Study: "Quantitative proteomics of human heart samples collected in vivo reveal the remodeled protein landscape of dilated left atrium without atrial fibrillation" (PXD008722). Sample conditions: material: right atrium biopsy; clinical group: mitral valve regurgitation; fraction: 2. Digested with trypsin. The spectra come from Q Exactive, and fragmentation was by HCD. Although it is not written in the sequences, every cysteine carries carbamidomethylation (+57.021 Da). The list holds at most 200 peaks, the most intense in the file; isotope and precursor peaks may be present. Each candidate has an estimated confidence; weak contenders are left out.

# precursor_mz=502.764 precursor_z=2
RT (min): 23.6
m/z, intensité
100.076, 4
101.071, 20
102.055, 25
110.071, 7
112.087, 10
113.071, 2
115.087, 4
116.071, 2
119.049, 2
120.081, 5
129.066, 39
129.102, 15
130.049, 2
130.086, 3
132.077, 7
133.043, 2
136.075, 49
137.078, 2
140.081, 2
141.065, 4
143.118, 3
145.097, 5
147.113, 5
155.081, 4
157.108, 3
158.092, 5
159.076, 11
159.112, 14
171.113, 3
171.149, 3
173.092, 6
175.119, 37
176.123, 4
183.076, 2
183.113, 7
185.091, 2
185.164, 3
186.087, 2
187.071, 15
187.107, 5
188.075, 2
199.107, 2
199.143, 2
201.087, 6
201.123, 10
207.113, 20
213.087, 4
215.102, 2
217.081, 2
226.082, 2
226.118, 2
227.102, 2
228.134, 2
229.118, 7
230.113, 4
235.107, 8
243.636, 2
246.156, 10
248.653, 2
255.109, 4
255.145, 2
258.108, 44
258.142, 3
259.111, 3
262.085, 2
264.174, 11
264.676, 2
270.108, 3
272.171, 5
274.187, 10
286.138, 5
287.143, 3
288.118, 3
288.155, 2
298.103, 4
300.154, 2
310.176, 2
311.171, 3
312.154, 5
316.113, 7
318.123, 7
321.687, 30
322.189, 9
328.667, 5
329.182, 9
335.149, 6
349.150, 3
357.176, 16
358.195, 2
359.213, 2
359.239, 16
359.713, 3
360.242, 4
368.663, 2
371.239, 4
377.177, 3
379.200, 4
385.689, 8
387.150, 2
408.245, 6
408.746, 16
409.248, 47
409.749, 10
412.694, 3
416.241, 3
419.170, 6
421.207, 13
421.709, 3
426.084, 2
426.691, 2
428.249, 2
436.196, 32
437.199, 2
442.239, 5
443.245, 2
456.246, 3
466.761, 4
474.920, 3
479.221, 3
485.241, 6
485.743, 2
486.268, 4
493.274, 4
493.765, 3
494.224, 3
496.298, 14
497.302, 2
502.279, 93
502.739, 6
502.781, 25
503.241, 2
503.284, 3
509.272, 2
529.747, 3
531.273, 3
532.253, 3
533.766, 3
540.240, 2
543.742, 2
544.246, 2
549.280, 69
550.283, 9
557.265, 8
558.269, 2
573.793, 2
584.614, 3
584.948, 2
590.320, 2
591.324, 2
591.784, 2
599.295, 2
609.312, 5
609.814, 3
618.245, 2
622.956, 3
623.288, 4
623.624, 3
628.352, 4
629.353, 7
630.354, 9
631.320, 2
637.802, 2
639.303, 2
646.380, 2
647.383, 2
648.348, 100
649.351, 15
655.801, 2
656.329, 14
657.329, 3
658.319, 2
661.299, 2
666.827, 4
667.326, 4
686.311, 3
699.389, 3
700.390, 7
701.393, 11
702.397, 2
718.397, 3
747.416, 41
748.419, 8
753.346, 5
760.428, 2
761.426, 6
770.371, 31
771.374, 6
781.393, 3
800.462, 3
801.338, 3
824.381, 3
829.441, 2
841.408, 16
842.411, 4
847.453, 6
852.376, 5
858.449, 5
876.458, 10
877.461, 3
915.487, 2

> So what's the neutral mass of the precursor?
The m/z less the proton mass (1.00728), all multiplied by 2, is 1003.513 Da.

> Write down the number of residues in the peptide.
Peptide length = 9 residues.

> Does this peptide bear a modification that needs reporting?
No, nothing to report.

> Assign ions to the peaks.
ion	m/z
y5	648.348
y4	549.280
b3	258.108
y6	747.416
b2	129.066
y1	175.119
y3	436.196
imm(E)	102.055
a2	101.071
b4	357.176
y5+i	649.351
y7	876.458
imm(R-NH3)	112.087
a4	329.182
y4+i	550.283
y6+i	748.419
y2-NH3	318.123
y2	335.149
y3-NH3	419.170
y1-NH3	158.092
y7-H2O	858.449
a3	230.113
y1+i	176.123
y4-NH3	532.253
y4-H2O	531.273
y7+i	877.461
b5	456.246
b3+i	259.111
y1-H2O	157.108
imm(C(cam))	133.043
y5-NH3	631.320
a5	428.249
y3+i	437.199
int. AEV	300.154

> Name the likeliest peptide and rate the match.
#1 GAEVVLTCR (99%)

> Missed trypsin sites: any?
The peptide contains none.

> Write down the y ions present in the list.
y1, y2, y3, y4, y5, y6 and y7.

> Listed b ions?
b2, b3, b4 and b5.

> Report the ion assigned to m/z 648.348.
It is y5 at m/z 648.348: the last 5 residues (VLTCR), charge 1+.